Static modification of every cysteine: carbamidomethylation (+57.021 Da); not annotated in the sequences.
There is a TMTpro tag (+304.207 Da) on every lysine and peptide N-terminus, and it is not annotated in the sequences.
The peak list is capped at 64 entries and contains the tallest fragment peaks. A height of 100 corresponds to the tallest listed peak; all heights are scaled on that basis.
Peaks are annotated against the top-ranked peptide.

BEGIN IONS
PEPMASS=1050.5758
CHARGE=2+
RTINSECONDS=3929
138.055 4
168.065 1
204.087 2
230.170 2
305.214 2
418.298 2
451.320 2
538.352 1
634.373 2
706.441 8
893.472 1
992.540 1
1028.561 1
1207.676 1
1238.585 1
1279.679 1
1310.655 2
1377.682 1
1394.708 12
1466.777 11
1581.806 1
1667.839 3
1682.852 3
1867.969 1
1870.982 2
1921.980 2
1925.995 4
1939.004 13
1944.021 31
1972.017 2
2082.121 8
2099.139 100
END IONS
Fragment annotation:
1394.708 b9
1466.777 y10
706.441 y4
1682.852 y12
634.373 b3
418.298 b1
305.214 tag ion
451.320 y1
1377.682 b9-NH3
992.540 b6
1581.806 y11
1279.679 b8
893.472 b5
1207.676 y8
538.352 y2
Best hit: LTDCVVMRDPASK, 0.99
Molecular formula: C77[13C]14H156N20[15N]4O27S2; Calculated monoisotopic mass: 2099.1364 Da; Share of listed intensity explained: 22%; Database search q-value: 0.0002; Order taken from the database: C4-V5, M7-R8, P10-A11

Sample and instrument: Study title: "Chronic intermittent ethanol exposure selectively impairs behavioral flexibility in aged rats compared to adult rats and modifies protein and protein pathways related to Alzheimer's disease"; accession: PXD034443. In terms of species, the sample is from Rattus norvegicus. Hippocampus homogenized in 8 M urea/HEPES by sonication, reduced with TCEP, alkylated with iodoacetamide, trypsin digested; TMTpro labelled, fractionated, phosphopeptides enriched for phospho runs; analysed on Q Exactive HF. Sample conditions: material: hippocampus; time: young adult (8 weeks old at start); tmt mix: ethanol gavage and water gavage rats; fraction: 7. Proteins were digested with trypsin. Mass spectrometer used: Q Exactive HF.